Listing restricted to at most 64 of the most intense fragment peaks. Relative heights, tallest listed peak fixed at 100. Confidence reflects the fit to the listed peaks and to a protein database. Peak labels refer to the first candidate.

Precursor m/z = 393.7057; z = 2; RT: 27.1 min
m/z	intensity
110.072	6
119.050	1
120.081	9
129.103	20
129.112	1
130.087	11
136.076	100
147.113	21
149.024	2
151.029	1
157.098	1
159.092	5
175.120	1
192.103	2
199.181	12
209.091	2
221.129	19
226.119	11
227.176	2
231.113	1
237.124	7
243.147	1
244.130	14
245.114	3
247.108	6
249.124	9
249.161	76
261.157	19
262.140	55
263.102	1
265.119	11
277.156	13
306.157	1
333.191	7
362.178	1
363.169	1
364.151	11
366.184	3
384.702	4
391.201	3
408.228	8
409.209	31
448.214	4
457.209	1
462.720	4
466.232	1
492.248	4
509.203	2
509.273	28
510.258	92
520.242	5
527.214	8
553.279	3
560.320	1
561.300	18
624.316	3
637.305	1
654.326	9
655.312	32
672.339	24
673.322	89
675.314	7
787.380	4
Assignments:
147.113  y1
262.140  y2
409.209  y3
510.258  y4
673.322  y5
277.156  b2
129.103  y1-H2O
130.087  y1-NH3
244.130  y2-H2O
245.114  y2-NH3
391.201  y3-H2O
492.248  y4-H2O
655.312  y5-H2O
249.161  a2
384.702  prec-H2O²⁺
221.129  int. TF-CO
231.113  int. TF-H2O
237.124  int. YT-CO
247.108  int. YT-H2O
249.124  int. TF
263.102  int. FN[Deamidated]
265.119  int. YT
364.151  int. TFN[Deamidated]
527.214  int. YTFN[Deamidated]
120.081  imm(F)
136.076  imm(Y)
Leading candidate: IYTFN[Deamidated]K
ID confidence: 99%
Modified residues: deamidation on N5; Formula: C38H55N7O11; Theoretical neutral mass: 785.3960 Da; Precursor error: +1.1 ppm; Source protein: UBX domain-containing protein 6 (UBXN6, Q9BZV1); Organism: Homo sapiens; Measured neutral mass: 785.397 Da; Order not shown by the fragments: none

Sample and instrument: The origin of the sample is Homo sapiens. Digest: trypsin. The fragmentation method was HCD.